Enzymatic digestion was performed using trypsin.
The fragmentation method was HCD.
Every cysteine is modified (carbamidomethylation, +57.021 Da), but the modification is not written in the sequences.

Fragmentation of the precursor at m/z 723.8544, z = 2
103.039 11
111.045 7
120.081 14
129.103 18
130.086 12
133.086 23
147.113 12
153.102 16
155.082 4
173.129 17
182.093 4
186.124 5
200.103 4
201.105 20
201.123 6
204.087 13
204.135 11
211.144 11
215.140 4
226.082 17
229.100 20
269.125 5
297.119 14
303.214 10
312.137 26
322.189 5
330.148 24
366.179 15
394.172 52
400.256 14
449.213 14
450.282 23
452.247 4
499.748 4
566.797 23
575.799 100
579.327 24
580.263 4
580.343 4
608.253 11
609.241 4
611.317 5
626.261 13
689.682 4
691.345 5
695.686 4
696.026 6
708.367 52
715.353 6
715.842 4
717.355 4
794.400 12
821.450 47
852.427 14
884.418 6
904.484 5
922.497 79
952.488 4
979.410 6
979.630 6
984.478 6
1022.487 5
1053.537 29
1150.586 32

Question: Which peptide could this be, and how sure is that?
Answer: [-17.0265]-QNAPMTLEEFRK
Conf.: secure

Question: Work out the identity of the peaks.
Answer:
575.799,y_9++
922.497,y_7+
394.172,b_4+
708.367,y_5+
821.450,y_6+
1150.586,y_9+
1053.537,y_8+
312.137,PMT-H2O internal
579.327,y_4+
330.148,PMT internal
450.282,y_3+
566.797,y_9-H2O++
229.100,PM internal
201.105,PM-CO internal
129.103,y_1-H2O+
226.082,b_2+
366.179,a_4+
297.119,b_3+
120.081,immonium F
626.261,b_6+
147.113,y_1+
130.086,y_1-NH3+
608.253,b_6-H2O+
303.214,y_2+
979.410,b_9-H2O+
904.484,y_7-H2O+
611.317,y_10++
269.125,a_3+
691.345,y_5-NH3+
215.140,TL internal

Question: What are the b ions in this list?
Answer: b2, b3, b4 and b6.

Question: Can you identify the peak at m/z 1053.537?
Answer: For m/z 1053.537, the assignment is y_8+: the last 8 residues (MTLEEFRK), charge 1+.